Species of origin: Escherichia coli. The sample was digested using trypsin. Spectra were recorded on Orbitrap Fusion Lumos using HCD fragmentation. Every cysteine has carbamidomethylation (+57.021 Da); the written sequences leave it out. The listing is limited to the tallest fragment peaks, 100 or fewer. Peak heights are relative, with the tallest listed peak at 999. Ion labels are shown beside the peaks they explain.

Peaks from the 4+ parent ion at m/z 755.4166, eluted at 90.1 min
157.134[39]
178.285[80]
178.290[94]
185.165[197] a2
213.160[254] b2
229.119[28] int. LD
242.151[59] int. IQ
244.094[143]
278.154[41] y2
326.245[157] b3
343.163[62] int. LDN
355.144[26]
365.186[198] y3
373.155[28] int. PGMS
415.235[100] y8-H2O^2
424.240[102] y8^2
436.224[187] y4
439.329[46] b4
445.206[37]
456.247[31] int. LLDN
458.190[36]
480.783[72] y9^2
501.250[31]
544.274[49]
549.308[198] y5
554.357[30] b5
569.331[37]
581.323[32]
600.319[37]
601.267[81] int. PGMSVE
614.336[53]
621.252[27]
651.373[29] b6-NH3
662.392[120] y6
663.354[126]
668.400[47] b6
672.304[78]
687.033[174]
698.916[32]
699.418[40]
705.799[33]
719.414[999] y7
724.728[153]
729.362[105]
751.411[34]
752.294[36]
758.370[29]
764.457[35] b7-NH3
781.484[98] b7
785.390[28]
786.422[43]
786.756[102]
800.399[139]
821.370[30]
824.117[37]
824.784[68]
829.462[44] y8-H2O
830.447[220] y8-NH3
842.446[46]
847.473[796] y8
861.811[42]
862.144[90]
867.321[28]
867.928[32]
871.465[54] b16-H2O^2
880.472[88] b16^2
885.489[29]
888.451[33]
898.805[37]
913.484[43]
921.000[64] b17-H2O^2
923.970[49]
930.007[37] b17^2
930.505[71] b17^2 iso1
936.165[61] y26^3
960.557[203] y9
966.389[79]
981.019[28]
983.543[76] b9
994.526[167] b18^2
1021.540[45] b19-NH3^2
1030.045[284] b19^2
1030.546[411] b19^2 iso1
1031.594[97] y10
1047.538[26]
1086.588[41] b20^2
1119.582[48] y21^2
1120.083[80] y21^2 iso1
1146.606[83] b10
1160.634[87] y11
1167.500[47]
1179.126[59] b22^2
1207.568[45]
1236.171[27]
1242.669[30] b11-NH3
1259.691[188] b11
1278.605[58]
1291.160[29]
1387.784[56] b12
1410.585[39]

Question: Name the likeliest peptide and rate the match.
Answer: VLLLDNLSDYIKPGMSVEAIQGIIASMK
P(correct): 0.99

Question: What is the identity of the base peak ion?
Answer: Peak m/z 719.414 -> y7: the last 7 residues (GIIASMK), charge 1+.

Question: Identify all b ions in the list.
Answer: b2, b3, b4, b5, b6, b7, b9, b10, b11, b12, b16, b17, b18, b19, b20 and b22.